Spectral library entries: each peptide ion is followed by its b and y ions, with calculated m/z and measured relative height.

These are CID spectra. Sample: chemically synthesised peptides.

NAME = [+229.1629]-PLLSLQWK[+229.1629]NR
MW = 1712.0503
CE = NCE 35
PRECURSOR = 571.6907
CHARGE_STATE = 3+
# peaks
[175.119,8](y1) [289.162,8](y2) [323.714,4](y3++) [416.753,12](y4++) [440.307,31](b2)
[480.782,8](y5++) [537.325,12](y6++) [553.391,54](b3) [580.841,19](y7++) [637.383,50](y8++)
[640.423,50](b4) [646.420,12](y3) [693.925,35](y9++) [712.955,62](b8++) [753.507,27](b5)
[769.977,100](b9++) [832.499,15](y4) [881.566,27](b6) [960.558,8](y5) [1067.645,4](b7)
[1073.642,4](y6) [1160.674,8](y7)
$$$$

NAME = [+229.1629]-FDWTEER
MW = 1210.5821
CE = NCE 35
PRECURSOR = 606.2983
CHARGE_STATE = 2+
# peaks
[175.119,8](y1) [304.162,69](y2) [377.239,8](b1) [433.204,2](y3) [492.266,100](b2)
[534.252,4](y4) [678.345,9](b3) [720.331,89](y5) [779.393,17](b4) [835.358,11](y6)
[908.435,89](b5) [1037.478,30](b6)
$$$$

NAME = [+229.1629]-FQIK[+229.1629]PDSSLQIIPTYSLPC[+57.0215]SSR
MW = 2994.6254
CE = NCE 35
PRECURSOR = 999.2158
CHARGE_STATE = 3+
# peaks
[377.239,2](b1) [637.879,2](b7++) [915.050,67](b12++) [962.478,2](y17++) [963.577,3](b13++)
[969.446,6](y8) [975.639,4](b4) [1070.494,4](y9) [1095.632,1](b15++) [1139.148,1](b16++)
[1167.546,100](y10) [1187.719,4](b6) [1189.633,3](y19++) [1195.690,3](b17++) [1246.175,2](y20++)
[1280.630,17](y11) [1310.204,2](y21++) [1393.714,7](y12) [1411.264,2](b21++) [1474.867,2](b9)
[1521.773,4](y13) [1602.926,1](b10) [1716.010,2](b11) [1808.921,10](y16) [1829.094,3](b12)
$$$$

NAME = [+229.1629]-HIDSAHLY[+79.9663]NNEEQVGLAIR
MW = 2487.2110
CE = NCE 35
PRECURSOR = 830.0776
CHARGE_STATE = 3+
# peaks
[265.176,1](y5++) [288.203,5](y2) [298.174,2](b3++) [314.711,2](y6++) [359.240,24](y3)
[367.229,10](b1) [377.208,8](b5++) [443.261,4](y8++) [445.738,49](b6++) [472.324,9](y4)
[480.313,9](b2) [502.280,20](b7++) [507.783,2](y9++) [529.346,50](y5) [564.804,5](y10++)
[595.340,79](b3) [621.826,7](y11++) [623.795,34](b8++) [628.414,27](y6) [680.816,28](b9++)
[682.372,18](b4) [737.838,19](b10++) [743.340,13](y12++) [753.409,60](b5) [756.473,38](y7)
[799.882,67](y13++) [802.359,100](b11++) [866.880,14](b12++) [868.412,29](y14++) [885.515,38](y8)
[890.468,33](b6) [903.930,10](y15++) [930.909,43](b13++) [947.446,62](y16++) [980.444,33](b14++)
[1003.552,15](b7) [1004.960,11](y17++) [1008.954,34](b15++) [1014.558,26](y9) [1061.502,12](y18++)
[1065.496,39](b16++) [1101.015,10](b17++) [1128.601,20](y10) [1157.557,23](b18++) [1242.644,34](y11)
[1246.582,6](b8) [1360.625,2](b9) [1485.673,20](y12) [1598.757,8](y13) [1732.753,2](b12)
$$$$

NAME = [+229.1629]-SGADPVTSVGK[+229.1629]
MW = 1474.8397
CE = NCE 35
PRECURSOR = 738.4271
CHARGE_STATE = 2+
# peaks
[317.202,2](b1) [374.224,2](b2) [376.276,2](y1) [433.297,9](y2) [445.261,4](b3)
[532.366,5](y3) [560.288,100](b4) [619.398,6](y4) [720.445,10](y5) [756.409,2](b6)
[819.514,1](y6) [857.457,2](b7) [916.567,88](y7) [944.489,6](b8) [1031.593,3](y8)
[1043.557,2](b9) [1100.578,1](b10) [1159.652,2](y10)
$$$$

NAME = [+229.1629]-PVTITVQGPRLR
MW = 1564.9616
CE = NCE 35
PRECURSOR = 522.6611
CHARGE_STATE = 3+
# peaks
[175.119,26](y1) [271.182,9](y4++) [288.203,9](y2) [299.693,17](y5++) [363.722,17](y6++)
[413.256,17](y7++) [426.291,30](b2) [444.304,4](y3) [463.780,9](y8++) [527.339,39](b3)
[541.357,17](y4) [570.846,26](y10++) [598.378,35](y5) [620.380,30](y11++) [639.890,74](b10++)
[640.423,74](b4) [696.432,100](b11++) [726.437,22](y6) [741.471,65](b5) [840.539,17](b6)
[926.553,4](y8) [968.598,4](b7)
$$$$

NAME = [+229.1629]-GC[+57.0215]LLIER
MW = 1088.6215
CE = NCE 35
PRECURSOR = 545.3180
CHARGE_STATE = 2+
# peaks
[175.119,31](y1) [287.192,15](b1) [304.162,5](y2) [417.246,6](y3) [447.222,17](b2)
[530.330,6](y4) [560.306,43](b3) [643.414,8](y5) [673.390,100](b4) [786.474,64](b5)
[803.444,8](y6) [915.517,77](b6)
$$$$

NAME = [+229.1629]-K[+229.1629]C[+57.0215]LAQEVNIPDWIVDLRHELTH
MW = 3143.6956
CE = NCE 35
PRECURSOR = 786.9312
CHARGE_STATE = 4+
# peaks
[257.124,4](y2) [370.208,3](y3) [374.233,2](b2++) [430.775,5](b3++) [453.251,13](y7++)
[466.294,8](b4++) [499.251,2](y4) [510.765,2](y8++) [511.932,3](y12+++) [530.323,9](b5++)
[560.299,5](y9++) [581.977,5](y14+++) [587.428,3](b1) [594.844,31](b6++) [616.841,2](y10++)
[619.992,2](y15+++) [636.310,6](y5) [644.378,26](b7++) [653.015,2](y16+++) [696.029,1](y17+++)
[701.400,98](b8++) [709.881,25](y11++) [738.715,6](y18+++) [747.459,4](b2) [757.942,100](b9++)
[762.394,7](y19+++) [767.394,5](y12++) [792.411,3](y6) [800.089,2](y20+++) [806.468,2](b10++)
[815.920,14](y13++) [837.138,20](b17+++) [853.432,2](y21+++) [860.543,3](b3) [863.982,31](b11++)
[872.462,4](y14++) [882.825,17](b18+++) [905.495,8](y7) [925.839,35](b19+++) [929.484,5](y15++)
[931.580,4](b4) [957.021,16](b12++) [963.533,48](b20+++) [979.018,2](y16++) [997.216,41](b21+++)
[1013.563,4](b13++) [1020.522,11](y8) [1043.539,4](y17++) [1059.639,7](b5) [1063.098,3](b14++)
[1107.569,1](y18++) [1119.591,9](y9) [1120.611,30](b15++) [1143.087,2](y19++) [1188.681,3](b6)
[1199.629,1](y20++) [1232.675,3](y10) [1255.204,3](b17++) [1287.750,2](b7) [1401.792,2](b8)
[1418.754,5](y11) [1514.876,5](b9) [1630.834,2](y13)
$$$$

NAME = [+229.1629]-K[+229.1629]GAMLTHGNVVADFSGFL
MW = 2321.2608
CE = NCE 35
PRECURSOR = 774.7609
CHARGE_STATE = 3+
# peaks
[279.170,1](y2) [423.224,3](y4) [480.309,6](b5++) [530.833,4](b6++) [570.292,6](y5)
[587.428,3](b1) [599.363,10](b7++) [627.873,7](b8++) [682.336,100](y13++) [685.319,12](y6)
[715.487,6](b3) [734.429,42](b10++) [756.356,7](y7) [783.963,12](b11++) [819.482,32](b12++)
[855.425,4](y8) [876.995,46](b13++) [950.529,30](b14++) [994.045,10](b15++) [1022.556,49](b16++)
[1096.090,7](b17++)
$$$$

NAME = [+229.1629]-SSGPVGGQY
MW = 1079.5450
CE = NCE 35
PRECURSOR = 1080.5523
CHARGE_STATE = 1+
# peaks
[317.202,4](b1) [404.234,12](b2) [424.183,2](y4) [461.256,18](b3) [558.308,6](b4)
[620.304,12](y6) [657.377,58](b5) [677.325,12](y7) [714.398,33](b6) [764.357,9](y8)
[771.420,36](b7) [899.478,100](b8)
$$$$

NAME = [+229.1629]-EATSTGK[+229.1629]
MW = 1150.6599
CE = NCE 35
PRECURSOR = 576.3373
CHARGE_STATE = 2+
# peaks
[311.192,2](y4++) [359.213,80](b1) [361.716,4](y5++) [376.276,26](y1) [397.234,3](y6++)
[430.250,47](b2) [433.297,44](y2) [531.298,38](b3) [534.345,53](y3) [618.330,22](b4)
[621.377,44](y4) [719.377,24](b5) [722.425,69](y5) [776.399,16](b6) [793.462,100](y6)
$$$$

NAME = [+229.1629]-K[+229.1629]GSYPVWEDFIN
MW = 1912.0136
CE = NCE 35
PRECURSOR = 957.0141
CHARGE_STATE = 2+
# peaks
[545.837,10](b6++) [587.428,3](b1) [638.876,9](b7++) [703.398,19](b8++) [731.482,2](b3)
[760.911,100](b9++) [823.362,1](y6) [834.445,80](b10++) [890.987,35](b11++) [894.545,15](b4)
[1019.483,2](y8) [1090.666,11](b6) [1276.745,4](b7) [1405.788,2](b8) [1520.815,1](b9)
$$$$

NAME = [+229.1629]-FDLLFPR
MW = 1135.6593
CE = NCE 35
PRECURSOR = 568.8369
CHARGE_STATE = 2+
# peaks
[175.119,3](y1) [272.172,8](y2) [377.239,8](b1) [419.240,6](y3) [492.266,100](b2)
[532.324,8](y4) [605.350,13](b3) [645.408,99](y5) [718.434,30](b4) [760.435,11](y6)
[865.502,43](b5) [962.555,3](b6)
$$$$

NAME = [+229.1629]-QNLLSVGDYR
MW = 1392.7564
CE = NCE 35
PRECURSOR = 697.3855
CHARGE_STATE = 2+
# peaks
[338.182,83](y2) [358.229,3](b1) [472.272,4](b2) [510.231,1](y4) [585.356,11](b3)
[609.299,1](y5) [785.472,5](b5) [809.415,3](y7) [884.540,6](b6) [922.499,2](y8)
[941.562,2](b7) [1036.542,4](y9) [1056.589,100](b8) [1219.652,2](b9)
$$$$